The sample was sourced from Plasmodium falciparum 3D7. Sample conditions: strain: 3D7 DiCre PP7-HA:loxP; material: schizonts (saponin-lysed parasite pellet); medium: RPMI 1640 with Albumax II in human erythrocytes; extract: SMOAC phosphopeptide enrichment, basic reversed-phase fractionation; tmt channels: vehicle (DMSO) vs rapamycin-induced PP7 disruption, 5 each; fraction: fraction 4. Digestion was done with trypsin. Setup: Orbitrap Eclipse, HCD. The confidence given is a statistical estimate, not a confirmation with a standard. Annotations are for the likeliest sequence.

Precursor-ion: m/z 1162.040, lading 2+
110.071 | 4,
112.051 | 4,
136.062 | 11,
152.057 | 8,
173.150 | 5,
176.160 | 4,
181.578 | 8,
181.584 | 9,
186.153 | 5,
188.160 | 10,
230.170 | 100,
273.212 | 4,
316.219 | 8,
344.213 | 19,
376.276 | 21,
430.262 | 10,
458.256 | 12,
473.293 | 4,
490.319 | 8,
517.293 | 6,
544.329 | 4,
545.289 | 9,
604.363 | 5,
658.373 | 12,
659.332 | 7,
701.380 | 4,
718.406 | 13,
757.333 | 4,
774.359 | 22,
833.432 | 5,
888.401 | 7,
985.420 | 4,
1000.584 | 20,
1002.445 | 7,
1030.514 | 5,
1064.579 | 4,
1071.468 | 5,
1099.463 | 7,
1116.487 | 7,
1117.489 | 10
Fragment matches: 376.28 = y1 +K[TMT6plex], 490.32 = y2 +N, 604.36 = y3 +N, 718.41 = y4 +N, 833.43 = y5 +D, 344.21 = b1 +[TMT6plex]-N, 458.26 = b2 +N, 545.29 = b3 +S, 659.33 = b4 +N, 774.36 = b5 +D, 888.40 = b6 +N, 1002.45 = b7 +N, 1116.49 = b8 +N, 473.29 = y2-NH3, 701.38 = y4-NH3, 1030.51 = y7-CH4SO, 757.33 = b5-NH3, 985.42 = b7-NH3, 1099.46 = b8-NH3, 316.22 = a1, 430.26 = a2, 517.29 = a3, 230.17 = intact tag
Candidate: [TMT6plex]-NNSNDNNNINM[Oxidation]DNNNK[TMT6plex]
Assignment confidence: almost certain
Formula: C84[13C]8H149N29[15N]2O37S
Theoretical neutral mass: 2322.0660 Da
Share of listed intensity explained: 70%
Bonds covered: 13 of 15
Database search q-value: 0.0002
Protein match: VPS13 domain-containing protein, putative (PF3D7_1346400, C0H5H6)
Location: 3021-3036
Order not fixed by the main ion series: I9-M11